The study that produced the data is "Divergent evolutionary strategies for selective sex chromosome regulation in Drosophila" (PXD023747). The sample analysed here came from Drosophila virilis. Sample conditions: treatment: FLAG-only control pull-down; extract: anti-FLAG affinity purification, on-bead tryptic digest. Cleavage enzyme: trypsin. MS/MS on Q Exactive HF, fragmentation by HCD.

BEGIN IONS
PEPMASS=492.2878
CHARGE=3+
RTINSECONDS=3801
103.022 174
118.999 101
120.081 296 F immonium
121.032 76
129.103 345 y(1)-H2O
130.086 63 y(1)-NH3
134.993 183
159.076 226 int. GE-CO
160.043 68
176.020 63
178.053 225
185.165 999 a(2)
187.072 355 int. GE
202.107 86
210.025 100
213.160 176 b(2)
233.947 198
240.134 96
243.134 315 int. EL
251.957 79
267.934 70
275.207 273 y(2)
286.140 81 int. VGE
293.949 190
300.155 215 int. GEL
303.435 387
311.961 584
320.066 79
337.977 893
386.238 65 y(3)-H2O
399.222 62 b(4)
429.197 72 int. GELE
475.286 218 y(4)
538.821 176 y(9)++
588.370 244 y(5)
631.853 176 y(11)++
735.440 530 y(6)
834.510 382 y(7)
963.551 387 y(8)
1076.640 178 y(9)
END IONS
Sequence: LVGELEVFLAEKK [near certain]
Elemental formula: C69H115N15O20
Error: -1.8 ppm
Explained intensity: 62%
Protein match: Uncharacterized protein (Dvir\GJ22643, B4LZT7)
Protein positions: 196-208
Organism: Drosophila virilis
Precursor neutral mass: 1473.842 Da
Stretches of unproven order: L1-V2, G3-E4, A10-E11